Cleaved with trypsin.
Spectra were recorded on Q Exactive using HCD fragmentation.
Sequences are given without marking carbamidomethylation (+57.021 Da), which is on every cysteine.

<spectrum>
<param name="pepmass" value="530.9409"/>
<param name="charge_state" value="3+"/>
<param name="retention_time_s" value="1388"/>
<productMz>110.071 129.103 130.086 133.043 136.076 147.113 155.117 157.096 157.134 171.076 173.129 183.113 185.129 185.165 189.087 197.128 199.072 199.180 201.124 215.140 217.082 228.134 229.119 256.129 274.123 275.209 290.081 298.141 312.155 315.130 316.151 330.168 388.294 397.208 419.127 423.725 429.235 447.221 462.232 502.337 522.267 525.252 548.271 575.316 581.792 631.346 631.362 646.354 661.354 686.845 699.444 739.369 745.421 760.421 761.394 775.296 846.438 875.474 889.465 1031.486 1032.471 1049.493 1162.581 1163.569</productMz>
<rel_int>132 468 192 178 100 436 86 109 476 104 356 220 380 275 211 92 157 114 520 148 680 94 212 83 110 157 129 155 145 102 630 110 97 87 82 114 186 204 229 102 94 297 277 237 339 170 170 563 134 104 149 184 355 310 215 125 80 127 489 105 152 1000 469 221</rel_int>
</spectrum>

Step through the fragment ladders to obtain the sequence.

Precursor at m/z 530.9409 and 3+, hence neutral mass 1589.801 Da.

y-ion series, C-terminus onward, starting at 19.018 (water plus a proton):
y1 147.113: +128.095 = K
y2 275.209: +128.096 = K
y3 388.294: +113.085 = L/I
y4 502.337: +114.043 = N
y6 760.421: +258.084 = maybe E + E
y7 889.465: +129.044 = E
y8 1049.493: +160.028 = C(+57.02)
y9 1162.581: +113.088 = L/I
Spacing between the final y ion and MH+: 428.23 = an open gap

b series read N-terminus first; origin at a proton (1.007):
b2 201.124: +200.117 = a gap that fits L/I + S, or T + V (order open)
b3 330.168: +129.044 = E
b4 429.235: +99.067 = V

These steps get as far as <gap 200.117>EVLCE<gap 258.084>NLKK, leaving the gaps open. Any L could be I.

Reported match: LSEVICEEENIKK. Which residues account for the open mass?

Gap 200.117 -> LS (200.116)
Gap 258.084 -> EE (258.085)
Whole peptide: calculated 1589.797 Da, measured 1589.801.

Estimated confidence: 99%
Labelled peaks: {"y1-H2O": 129.103, "y1-NH3": 130.086, "Imm-C(cam)": 133.043, "y1": 147.113, "a2": 173.129, "b2-H2O": 183.113, "int. SE-CO": 189.087, "int. SE-H2O": 199.072, "b2": 201.124, "int. SE": 217.082, "int. NI": 228.134, "int. EV": 229.119, "int. IC": 274.123, "y2": 275.209, "int. CE": 290.081, "int. SEV-H2O": 298.141, "b3-H2O": 312.155, "int. SEV": 316.151, "b3": 330.168, "y3": 388.294, "int. CEE": 419.127, "b4": 429.235, "y4": 502.337, "y8 2+": 525.252, "y9 2+": 581.792, "y11-H2O 2+": 686.845, "y12 2+": 739.369, "y6": 760.421, "y7": 889.465, "y8-H2O": 1031.486, "y8-NH3": 1032.471, "y8": 1049.493, "y9": 1162.581}